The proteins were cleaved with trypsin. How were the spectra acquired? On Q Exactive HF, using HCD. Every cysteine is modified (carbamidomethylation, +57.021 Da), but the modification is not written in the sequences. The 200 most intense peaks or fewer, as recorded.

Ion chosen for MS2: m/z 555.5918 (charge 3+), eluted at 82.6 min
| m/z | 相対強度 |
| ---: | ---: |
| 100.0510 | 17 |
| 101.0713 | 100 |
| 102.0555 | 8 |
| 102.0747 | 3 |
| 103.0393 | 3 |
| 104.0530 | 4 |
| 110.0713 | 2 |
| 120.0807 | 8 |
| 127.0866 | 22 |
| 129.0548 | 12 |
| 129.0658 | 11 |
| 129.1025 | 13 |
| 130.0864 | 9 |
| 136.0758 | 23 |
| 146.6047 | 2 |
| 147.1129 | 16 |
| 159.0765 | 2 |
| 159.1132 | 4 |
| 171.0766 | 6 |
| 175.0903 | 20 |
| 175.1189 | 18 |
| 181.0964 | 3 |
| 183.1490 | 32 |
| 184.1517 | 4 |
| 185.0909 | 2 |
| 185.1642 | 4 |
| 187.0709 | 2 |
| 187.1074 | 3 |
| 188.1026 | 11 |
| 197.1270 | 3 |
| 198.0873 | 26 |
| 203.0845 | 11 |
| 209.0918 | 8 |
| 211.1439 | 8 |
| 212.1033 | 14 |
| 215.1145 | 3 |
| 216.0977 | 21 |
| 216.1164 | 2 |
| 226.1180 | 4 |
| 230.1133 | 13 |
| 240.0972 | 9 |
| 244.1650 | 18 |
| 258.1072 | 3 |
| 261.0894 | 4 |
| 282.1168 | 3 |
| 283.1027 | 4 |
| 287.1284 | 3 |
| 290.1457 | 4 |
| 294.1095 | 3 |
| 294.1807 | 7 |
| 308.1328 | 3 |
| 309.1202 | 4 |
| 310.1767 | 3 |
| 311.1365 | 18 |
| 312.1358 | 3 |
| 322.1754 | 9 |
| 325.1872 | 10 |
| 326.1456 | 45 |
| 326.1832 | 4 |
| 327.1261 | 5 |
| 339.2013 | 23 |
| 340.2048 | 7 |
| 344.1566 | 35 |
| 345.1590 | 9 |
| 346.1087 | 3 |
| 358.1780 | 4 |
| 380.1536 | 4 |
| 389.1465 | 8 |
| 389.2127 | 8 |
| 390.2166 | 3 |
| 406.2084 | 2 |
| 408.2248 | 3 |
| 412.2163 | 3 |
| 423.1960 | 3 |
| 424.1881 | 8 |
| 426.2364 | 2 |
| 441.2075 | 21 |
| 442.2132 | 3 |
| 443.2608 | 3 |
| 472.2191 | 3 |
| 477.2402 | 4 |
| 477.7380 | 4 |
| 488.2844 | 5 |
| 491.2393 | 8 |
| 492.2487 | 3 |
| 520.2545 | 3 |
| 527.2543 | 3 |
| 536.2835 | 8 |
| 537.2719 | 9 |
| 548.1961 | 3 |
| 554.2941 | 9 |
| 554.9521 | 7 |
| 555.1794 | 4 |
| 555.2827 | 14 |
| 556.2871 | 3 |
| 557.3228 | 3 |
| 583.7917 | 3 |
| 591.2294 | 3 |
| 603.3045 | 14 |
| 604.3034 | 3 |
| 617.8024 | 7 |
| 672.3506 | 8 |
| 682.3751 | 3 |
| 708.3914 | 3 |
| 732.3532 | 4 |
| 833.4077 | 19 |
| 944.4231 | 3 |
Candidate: AMMEQLQTEDVVDR
Assignment confidence: strong
Elemental formula: C67H113N19O26S2
Monoisotopic mass: 1663.7546 Da
Mass error: -0.6 ppm
Matched intensity: 24%
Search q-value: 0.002
Assignments:
* 101.07 = imm Q
* 102.06 = imm E
* 102.07 = imm Q isotope
* 104.05 = imm M
* 175.09 = a2+
* 175.12 = y1+
* 203.08 = b2+
* 290.15 = y2+
* 389.21 = y3+
* 390.22 = y3+ isotope
* 472.22 = y8-H2O++
* 488.28 = y4+
* 591.23 = b5+
* 603.30 = y5+
* 604.30 = y5+ isotope
* 732.35 = y6+
* 833.41 = y7+
* 944.42 = y8-NH3+